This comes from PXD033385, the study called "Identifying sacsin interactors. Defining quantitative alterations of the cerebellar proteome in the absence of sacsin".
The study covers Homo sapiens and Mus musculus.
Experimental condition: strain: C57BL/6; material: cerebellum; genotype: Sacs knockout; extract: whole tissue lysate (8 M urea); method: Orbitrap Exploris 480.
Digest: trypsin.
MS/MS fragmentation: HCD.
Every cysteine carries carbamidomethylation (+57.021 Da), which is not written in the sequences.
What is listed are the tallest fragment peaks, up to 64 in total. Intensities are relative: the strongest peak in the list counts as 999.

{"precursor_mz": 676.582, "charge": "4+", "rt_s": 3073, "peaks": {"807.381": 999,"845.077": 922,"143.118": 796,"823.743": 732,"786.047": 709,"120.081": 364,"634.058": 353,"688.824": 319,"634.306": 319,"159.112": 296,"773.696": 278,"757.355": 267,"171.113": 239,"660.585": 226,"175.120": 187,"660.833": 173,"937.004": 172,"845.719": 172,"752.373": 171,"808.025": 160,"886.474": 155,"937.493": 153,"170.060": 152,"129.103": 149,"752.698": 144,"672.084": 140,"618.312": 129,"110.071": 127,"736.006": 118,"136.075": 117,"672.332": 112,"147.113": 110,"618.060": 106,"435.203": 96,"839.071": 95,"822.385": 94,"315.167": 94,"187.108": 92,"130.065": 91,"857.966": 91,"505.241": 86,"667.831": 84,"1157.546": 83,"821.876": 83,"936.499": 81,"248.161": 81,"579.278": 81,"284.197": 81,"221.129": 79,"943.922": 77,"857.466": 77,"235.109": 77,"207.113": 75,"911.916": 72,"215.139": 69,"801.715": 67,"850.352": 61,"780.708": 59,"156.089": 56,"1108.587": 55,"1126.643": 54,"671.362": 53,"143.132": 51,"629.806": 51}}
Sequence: GLLTIRYPM(+15.99)EHGVVRDWNDMER
Est. probability: 99%
Modifications: oxidation on M9; Chemical formula: C117H183N35O35S2; Calculated mass: 2702.3057 Da; Matched intensity: 54%; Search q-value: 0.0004; Neutral mass: 2702.299 Da
Labelled peaks:
110.071 → immonium H
136.075 → immonium Y
143.118 → a(2)
171.113 → b(2)
175.120 → y(1)
215.139 → LT internal
284.197 → b(3)
435.203 → y(3)
505.241 → y(12)^3+
634.058 → y(20)^4+
634.306 → y(20)^4+ iso1
660.585 → precursor-64^4+
660.833 → precursor-64^4+ iso1
672.084 → precursor-18^4+
672.332 → precursor-17^4+
688.824 → y(11)^2+
736.006 → y(17)^3+
757.355 → y(12)^2+
773.696 → y(18)^3+
807.381 → y(19)^3+
821.876 → y(13)^2+
822.385 → y(13)^2+ iso1
845.077 → y(20)^3+
850.352 → y(6)
911.916 → y(15)-64^2+
943.922 → y(15)^2+